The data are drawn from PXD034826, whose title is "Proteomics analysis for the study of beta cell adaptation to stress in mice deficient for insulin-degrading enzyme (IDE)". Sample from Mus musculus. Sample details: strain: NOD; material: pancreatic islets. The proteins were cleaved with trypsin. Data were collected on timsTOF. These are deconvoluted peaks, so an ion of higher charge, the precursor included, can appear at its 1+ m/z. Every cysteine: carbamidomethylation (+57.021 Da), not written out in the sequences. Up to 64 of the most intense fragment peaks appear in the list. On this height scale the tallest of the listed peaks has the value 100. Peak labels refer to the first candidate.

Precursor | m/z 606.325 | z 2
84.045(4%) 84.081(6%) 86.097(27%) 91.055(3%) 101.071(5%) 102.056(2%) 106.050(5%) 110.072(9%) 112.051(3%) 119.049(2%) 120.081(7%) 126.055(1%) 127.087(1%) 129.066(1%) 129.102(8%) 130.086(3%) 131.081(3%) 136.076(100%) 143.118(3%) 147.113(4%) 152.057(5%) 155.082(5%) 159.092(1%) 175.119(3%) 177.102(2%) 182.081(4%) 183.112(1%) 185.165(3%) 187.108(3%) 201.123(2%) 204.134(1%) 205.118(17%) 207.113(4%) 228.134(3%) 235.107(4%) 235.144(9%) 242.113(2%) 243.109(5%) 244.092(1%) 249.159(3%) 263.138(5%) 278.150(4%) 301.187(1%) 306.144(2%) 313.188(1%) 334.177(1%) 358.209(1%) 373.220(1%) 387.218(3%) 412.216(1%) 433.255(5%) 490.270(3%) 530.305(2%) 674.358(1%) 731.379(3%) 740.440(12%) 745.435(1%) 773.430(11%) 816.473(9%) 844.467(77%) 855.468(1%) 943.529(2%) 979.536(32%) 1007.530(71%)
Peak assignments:
86.097 → imm(L/I)
106.050 → y1
127.087 → int(PG-CO)
136.076 → imm(Y)
155.082 → int(PG)
187.108 → y2-H2O
205.118 → y2
207.113 → int(AY-CO)
235.107 → int(AY)
235.144 → int(YV-CO)
242.113 → int(PGS)
249.159 → a2
263.138 → int(YV)
334.177 → int(VAY)
387.218 → b7(2+)
412.216 → int(PGSVA)
433.255 → b3
530.305 → b4
674.358 → b6
745.435 → a7
773.430 → b7
816.473 → a8
844.467 → b8
979.536 → a9
1007.530 → b9
Match: LYRPGSVAYVS
Certainty: 99%
PTMs: none
Formula: C56H86N14O16
Share of listed intensity explained: 76%
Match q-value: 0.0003
Termini: one end was not made by the enzyme